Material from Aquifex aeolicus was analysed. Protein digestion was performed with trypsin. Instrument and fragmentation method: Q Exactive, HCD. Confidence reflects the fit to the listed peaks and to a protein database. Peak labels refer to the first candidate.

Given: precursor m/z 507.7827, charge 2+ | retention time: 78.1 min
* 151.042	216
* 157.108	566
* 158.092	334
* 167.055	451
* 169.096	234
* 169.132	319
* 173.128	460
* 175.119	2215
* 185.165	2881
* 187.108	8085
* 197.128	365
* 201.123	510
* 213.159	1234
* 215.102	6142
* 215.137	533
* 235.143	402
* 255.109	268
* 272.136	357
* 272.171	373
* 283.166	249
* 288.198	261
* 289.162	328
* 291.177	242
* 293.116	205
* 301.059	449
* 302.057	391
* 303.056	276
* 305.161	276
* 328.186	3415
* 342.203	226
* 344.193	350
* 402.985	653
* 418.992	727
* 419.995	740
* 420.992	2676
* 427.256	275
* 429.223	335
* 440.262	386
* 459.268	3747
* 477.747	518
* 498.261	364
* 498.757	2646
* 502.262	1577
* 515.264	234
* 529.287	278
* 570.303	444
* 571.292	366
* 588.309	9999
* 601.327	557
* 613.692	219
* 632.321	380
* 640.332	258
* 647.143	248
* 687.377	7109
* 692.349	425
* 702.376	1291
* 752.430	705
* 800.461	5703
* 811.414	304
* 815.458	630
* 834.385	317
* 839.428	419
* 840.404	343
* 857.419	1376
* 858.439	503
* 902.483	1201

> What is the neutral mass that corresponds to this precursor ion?
1013.551 Da; that is (m/z − 1.00728) times 2.

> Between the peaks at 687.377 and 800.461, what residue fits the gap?
gap=113.084; residue=leucine or isoleucine (L/I); residue mass=113.084

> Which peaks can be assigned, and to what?
175.119 [y1], 289.162 [y2], 459.268 [y4], 588.309 [y5], 687.377 [y6], 344.193 [y6^2+], 800.461 [y7], 215.102 [b2], 328.186 [b3], 427.256 [b4], 157.108 [y1-18], 158.092 [y1-17], 272.136 [y2-17], 570.303 [y5-18], 187.108 [a2], 185.165 [int VL-28], 213.159 [int VL], 342.203 [int LVE]

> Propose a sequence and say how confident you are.
DVLVEGLNR (confidence 0.99)

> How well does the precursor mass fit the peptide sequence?
A theoretical m/z of 507.7826 puts the error at +0.3 ppm.

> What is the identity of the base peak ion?
The m/z 588.309 peak is y5, meaning the last 5 residues (EGLNR), charge 1+.